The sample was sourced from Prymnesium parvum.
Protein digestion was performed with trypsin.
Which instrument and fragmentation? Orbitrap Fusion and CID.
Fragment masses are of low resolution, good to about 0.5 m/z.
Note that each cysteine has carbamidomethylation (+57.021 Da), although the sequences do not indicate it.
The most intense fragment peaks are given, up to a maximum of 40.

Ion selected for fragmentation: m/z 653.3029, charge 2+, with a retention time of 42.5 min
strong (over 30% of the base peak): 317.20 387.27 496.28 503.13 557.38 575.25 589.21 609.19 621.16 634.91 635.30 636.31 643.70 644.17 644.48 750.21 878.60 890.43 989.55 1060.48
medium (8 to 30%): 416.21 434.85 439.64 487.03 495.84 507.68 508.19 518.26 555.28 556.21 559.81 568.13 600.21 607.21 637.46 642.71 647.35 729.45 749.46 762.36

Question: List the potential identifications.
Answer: {"GVCVQDCAVAAR": "confident, 99%"}

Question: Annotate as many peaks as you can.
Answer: 317.20 [y3], 416.21 [b4 or y4], 575.25 [y10 2+], 644.17 [prec-H2O 2+], 647.35 [y6], 762.36 [y7], 890.43 [y8], 989.55 [y9], 1060.48 [b10]

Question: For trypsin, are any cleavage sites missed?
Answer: None.